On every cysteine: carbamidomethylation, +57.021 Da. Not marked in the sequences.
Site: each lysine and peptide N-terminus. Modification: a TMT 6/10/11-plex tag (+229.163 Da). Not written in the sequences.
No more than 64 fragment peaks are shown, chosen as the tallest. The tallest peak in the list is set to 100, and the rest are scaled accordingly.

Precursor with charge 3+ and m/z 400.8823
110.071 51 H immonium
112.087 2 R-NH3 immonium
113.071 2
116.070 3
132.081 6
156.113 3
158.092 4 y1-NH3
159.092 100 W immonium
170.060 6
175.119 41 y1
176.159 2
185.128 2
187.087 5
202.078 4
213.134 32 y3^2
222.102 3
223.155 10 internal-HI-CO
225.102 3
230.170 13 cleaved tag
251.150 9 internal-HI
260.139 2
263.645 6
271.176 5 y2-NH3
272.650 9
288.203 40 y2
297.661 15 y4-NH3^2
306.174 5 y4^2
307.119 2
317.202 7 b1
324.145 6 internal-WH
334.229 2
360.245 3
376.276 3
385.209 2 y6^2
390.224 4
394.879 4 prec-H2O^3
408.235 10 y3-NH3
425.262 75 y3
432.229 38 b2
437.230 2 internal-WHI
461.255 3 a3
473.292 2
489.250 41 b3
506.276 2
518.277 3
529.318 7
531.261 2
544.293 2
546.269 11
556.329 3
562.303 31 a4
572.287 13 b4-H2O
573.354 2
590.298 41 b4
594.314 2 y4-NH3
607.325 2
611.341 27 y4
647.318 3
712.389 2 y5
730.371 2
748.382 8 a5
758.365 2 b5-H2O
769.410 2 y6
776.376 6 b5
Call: SN[Deamidated]GTWHIR
Chance of being right: 99%
Other candidates: none close
Modifications: deamidation on N2 | Formula: C50[13C]4H82N15[15N]O15 | Calculated mass: 1199.6250 Da | Precursor error: +0.0 ppm | Intensity explained: 86% | Backbone bonds with an ion: 7 of 7 | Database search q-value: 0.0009 | From protein: Uncharacterized protein (EG352_12295, A0AAD1DW29) | Location: 151-158 | Measured neutral mass: 1199.625 Da | Stretches of unproven order: none

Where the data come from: The sample originates from Chryseobacterium sp. P567. Experimental condition: strain: WX1; material: cells; time: 24 h; medium: doxycycline degradation medium. Peptides were produced with trypsin as the protease. Run on Orbitrap Exploris 480, fragmented with HCD.